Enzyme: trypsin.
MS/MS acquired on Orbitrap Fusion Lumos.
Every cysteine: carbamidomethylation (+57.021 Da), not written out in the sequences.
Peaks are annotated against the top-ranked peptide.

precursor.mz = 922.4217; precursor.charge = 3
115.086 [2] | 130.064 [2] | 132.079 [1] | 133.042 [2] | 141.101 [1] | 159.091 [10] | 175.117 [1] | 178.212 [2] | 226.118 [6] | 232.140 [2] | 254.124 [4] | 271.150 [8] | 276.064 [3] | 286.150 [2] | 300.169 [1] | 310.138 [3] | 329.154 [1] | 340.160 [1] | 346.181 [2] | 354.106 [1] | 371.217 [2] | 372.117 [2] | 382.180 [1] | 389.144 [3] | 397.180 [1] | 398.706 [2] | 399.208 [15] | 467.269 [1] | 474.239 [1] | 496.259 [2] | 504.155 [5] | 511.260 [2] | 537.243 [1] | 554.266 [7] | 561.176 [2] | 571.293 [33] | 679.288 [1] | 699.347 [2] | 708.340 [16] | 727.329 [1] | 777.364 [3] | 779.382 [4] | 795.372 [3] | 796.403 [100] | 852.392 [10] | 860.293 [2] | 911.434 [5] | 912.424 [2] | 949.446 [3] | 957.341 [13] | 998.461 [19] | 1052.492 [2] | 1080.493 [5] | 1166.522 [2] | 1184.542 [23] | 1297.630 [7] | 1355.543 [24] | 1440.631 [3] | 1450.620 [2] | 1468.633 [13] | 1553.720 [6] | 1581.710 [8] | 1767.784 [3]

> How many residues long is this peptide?
Residues: 24.

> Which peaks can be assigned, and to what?
175.12 y1
232.14 y2
346.18 y3
474.24 y4
571.29 y5
286.15 y5++
699.35 y6
796.40 y7
398.71 y7++
911.43 y8
998.46 y9
1184.54 y10
1297.63 y11
271.15 b2
399.21 b3
496.26 b4
708.34 b6
795.37 b7
852.39 b8
949.45 b9
1080.49 b10
1355.54 b12
1468.63 b13
1581.71 b14
1767.78 b15
329.15 y3-NH3
554.27 y5-NH3
779.38 y7-NH3
1166.52 y10-H2O
254.12 b2-NH3
382.18 b3-NH3
777.36 b7-H2O
1450.62 b13-H2O
371.22 a3
1052.49 a10
1440.63 a13
1553.72 a14
226.12 int(QP)
276.06 int(CD)
300.17 int(LW)
310.14 int(PPD)
340.16 int(PQN)
389.14 int(WSD)
397.18 int(PQNG)
504.16 int(PMCD)
133.04 immonium C(cam)
159.09 immonium W

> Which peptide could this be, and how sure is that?
NRQPPDSGPMCDLLWSDPQPQNGR
Estimated confidence: 0.98

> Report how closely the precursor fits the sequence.
Referenced to the computed m/z of 922.4221, the error is -0.5 ppm.

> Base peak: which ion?
The peak at m/z 796.403 comes from y7, that is, the last 7 residues (PQPQNGR), charge 1+.